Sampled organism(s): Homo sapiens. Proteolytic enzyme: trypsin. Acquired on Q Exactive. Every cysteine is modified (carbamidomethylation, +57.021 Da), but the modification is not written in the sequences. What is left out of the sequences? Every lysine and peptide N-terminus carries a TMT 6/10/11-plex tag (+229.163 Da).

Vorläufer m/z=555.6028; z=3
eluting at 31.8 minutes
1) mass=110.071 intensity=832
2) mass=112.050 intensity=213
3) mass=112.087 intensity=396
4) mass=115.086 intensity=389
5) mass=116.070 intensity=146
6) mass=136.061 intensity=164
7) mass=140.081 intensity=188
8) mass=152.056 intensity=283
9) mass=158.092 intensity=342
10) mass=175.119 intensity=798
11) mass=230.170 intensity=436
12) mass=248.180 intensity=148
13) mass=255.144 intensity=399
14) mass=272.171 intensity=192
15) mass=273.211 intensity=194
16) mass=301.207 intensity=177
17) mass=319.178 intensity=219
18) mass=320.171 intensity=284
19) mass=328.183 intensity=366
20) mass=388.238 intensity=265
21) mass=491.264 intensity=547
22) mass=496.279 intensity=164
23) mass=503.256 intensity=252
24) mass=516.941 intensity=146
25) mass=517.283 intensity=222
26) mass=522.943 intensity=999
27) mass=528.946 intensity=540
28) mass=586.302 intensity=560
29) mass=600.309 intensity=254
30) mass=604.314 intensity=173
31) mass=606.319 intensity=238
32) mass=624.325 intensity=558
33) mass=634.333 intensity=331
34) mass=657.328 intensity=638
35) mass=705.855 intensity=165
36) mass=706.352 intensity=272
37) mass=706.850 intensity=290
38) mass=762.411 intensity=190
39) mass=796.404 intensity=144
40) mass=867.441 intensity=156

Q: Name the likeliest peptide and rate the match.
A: ASES(ph)PARGPSGSPR 99%

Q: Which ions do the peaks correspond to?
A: imm. R-NH3 at 112.09, y1-NH3 at 158.09, y1 at 175.12, intact tag at 230.17, y2-NH3 at 255.14, y2 at 272.17, a1 at 273.21, b1 at 301.21, b2 at 388.24, y10++ at 491.26, y5 at 503.26, b3 at 517.28, p-H3PO4+++ at 522.94, b4-H3PO4 at 586.30, y6 at 600.31, y7 at 657.33, y8-NH3 at 796.40, y9-NH3 at 867.44